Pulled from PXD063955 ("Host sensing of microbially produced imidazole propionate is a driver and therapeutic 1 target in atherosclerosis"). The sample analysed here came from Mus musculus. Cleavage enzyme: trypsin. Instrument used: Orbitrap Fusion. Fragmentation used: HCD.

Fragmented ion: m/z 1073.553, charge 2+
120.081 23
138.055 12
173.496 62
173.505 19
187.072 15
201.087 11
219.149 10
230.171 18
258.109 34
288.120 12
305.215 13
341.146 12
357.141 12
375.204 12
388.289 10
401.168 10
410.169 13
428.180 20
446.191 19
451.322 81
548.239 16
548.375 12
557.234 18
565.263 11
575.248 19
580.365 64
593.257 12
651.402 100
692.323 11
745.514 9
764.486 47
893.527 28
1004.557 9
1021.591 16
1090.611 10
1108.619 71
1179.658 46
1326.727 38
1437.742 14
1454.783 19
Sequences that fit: {"STGEAFVQFASQEIAEK(tmtpro)": "very strong, 99%"}
Elemental formula: C89[13C]7H149N21[15N]2O32 | Share of listed intensity explained: 76% | Bonds covered: 12 of 16 | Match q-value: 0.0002 | Precursor neutral mass: 2145.091 Da | Residues whose order the peaks leave open: S1-A5
Peak identities:
120.081 23 F immonium
138.055 12 ?
173.496 62 ?
173.505 19 ?
187.072 15 int GE
201.087 11 int EA
219.149 10 ?
230.171 18 ?
258.109 34 int QE
288.120 12 int TGE
305.215 13 tag ion
341.146 12 ?
357.141 12 b4-H2O
375.204 12 int FVQ
388.289 10 ?
401.168 10 ?
410.169 13 ?
428.180 20 b5-H2O
446.191 19 b5
451.322 81 y1
548.239 16 ?
548.375 12 ?
557.234 18 ?
565.263 11 a6
575.248 19 b6-H2O
580.365 64 y2
593.257 12 b6
651.402 100 y3
692.323 11 b7
745.514 9 ?
764.486 47 y4
893.527 28 y5
1004.557 9 y6-NH3
1021.591 16 y6
1090.611 10 y7-H2O
1108.619 71 y7
1179.658 46 y8
1326.727 38 y9
1437.742 14 ?
1454.783 19 y10